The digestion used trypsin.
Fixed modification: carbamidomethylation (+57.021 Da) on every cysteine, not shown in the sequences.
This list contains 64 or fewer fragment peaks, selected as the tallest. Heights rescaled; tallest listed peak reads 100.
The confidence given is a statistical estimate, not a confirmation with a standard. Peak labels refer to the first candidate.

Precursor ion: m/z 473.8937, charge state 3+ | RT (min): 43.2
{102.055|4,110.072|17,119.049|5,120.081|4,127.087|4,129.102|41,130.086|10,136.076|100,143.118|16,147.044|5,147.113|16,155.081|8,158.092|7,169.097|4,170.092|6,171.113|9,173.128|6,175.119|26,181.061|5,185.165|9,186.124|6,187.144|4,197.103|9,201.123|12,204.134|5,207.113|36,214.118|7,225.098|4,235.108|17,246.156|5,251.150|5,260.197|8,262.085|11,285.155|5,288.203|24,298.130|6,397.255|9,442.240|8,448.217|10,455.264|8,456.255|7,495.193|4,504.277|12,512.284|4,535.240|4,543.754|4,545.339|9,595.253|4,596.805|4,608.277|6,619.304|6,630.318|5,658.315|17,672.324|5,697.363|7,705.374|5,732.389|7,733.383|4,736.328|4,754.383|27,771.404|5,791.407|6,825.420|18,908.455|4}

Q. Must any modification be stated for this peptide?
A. Yes. To be listed: oxidation on M5.

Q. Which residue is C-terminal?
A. Residue: lysine (K).

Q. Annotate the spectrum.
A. immonium H (110.072), y1-H2O (129.102), y1-NH3 (130.086), immonium Y (136.076), int AV-CO (143.118), y1 (147.113), int AV (171.113), int VN-CO (186.124), a2 (207.113), int VN (214.118), b2 (235.108), int HL (251.150), y2 (260.197), int NM[Oxidation] (262.085), int AVN (285.155), y3 (397.255), b4 (448.217), y4 (512.284), y10-NH3^2+ (535.240), y10^2+ (543.754), b5 (595.253), y6 (697.363), y7 (754.383), y8 (825.420), y9-CH4SO (908.455)

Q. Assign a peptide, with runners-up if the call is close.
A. YAVNM[Oxidation]AGGQDHLK - 99%

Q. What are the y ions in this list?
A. y1, y2, y3, y4, y6, y7, y8 and y10.

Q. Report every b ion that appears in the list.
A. b2, b4 and b5.

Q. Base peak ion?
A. m/z 136.076 = immonium Y; the immonium ion of tyrosine.